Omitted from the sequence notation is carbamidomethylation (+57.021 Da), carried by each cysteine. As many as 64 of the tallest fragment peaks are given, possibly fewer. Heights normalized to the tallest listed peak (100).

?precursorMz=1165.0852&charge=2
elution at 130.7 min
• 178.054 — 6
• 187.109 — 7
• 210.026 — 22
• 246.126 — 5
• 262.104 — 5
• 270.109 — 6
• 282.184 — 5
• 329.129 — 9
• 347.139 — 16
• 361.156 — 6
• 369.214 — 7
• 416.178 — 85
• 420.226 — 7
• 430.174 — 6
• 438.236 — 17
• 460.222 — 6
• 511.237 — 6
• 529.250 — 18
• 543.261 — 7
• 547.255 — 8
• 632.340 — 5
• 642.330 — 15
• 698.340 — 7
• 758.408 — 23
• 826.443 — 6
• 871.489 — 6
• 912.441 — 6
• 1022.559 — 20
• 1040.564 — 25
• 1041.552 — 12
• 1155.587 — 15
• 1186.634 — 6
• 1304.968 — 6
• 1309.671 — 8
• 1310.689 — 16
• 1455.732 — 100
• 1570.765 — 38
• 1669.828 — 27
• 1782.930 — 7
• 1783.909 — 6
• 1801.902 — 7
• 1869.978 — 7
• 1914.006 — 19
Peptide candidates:
#1 VSCLSIVDPGDSDIIKTLPGDQ	secure
Formula: C99H165N25O37S | Error: +1.7 ppm | Explained intensity: 65% | Cleavages seen: 12 of 21 | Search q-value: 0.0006 | Species: Arabidopsis thaliana
Fragment annotation: 262.10 [y2 +DQ]; 416.18 [y4 +PG]; 758.41 [y7 +KTL]; 871.49 [y8 +I]; 1186.63 [y11 +SDI]; 1455.73 [y14 +PGD]; 1570.77 [y15 +D]; 1669.83 [y16 +V]; 1782.93 [y17 +I]; 187.11 [b2 +VS]; 347.14 [b3 +C]; 460.22 [b4 +L]; 547.26 [b5 +S]; 1914.01 [b18]; 329.13 [b3-H2O]; 529.25 [b5-H2O]; 642.33 [b6-H2O]; 270.11 [internal-DPG]; 361.16 [internal-SCL]; 369.21 [internal-TLPG]

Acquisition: This sample is of Arabidopsis thaliana origin. The sample: material: purified mitochondria from flowers; dose: 100 mM KCl. The sample was digested using trypsin. The data come from Q Exactive.